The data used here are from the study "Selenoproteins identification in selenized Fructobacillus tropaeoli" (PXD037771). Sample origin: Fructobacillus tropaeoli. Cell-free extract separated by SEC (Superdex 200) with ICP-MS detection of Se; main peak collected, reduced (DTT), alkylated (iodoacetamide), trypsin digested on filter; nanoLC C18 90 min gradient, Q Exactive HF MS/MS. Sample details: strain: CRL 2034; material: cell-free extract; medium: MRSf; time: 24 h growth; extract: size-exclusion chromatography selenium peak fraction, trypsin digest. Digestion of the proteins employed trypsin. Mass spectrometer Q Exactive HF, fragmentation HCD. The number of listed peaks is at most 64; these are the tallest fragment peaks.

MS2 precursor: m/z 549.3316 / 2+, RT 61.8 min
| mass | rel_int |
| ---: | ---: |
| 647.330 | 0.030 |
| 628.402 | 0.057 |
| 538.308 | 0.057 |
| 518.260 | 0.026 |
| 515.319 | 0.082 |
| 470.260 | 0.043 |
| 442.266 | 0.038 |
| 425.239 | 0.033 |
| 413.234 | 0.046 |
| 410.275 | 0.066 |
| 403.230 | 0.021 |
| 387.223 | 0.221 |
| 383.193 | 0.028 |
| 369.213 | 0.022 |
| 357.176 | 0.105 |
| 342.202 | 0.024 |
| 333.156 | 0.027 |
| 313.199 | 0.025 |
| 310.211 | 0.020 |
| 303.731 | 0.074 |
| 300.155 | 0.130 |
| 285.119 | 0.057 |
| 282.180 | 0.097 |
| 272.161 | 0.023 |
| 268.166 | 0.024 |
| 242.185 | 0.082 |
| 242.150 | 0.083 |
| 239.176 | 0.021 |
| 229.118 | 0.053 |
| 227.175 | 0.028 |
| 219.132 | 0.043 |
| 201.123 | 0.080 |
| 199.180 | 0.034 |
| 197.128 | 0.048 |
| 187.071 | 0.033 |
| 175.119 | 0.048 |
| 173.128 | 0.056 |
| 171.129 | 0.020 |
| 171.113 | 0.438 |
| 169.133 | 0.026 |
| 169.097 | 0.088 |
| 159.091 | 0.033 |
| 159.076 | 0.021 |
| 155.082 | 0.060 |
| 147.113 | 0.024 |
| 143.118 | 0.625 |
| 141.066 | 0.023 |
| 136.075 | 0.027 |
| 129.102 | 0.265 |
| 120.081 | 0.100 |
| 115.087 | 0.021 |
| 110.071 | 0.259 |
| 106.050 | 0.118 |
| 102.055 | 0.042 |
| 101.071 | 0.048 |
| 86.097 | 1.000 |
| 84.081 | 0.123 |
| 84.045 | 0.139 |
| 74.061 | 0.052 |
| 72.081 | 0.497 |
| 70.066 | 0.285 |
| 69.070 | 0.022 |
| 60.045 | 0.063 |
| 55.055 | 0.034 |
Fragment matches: 106.050 y1, 219.132 y2, 387.223 y4, 515.319 y5, 628.402 y6, 171.113 b2, 242.150 b3, 357.176 b4, 470.260 b5, 201.123 y2-H2O, 272.161 y3-H2O, 369.213 y4-H2O, 143.118 a2, 442.266 a5, 159.076 int. AD-CO, 169.097 int. PA, 187.071 int. AD, 199.180 int. IL-CO, 227.175 int. IL, 229.118 int. DI, 242.185 int. LK, 282.180 int. PAL, 300.155 int. LAD, 342.202 int. DIL, 410.275 int. LKPA, 60.045 S immonium, 70.066 P immonium, 84.081 K-NH3 immonium, 86.097 L/I immonium
Hits: {"GLADILKPALS": "99%"}
PTMs: none
Theoretical neutral mass: 1096.6492 Da
Precursor error: -0.5 ppm
Precursor neutral mass: 1096.649 Da
Stretches of unproven order: G1-L2, P8-A9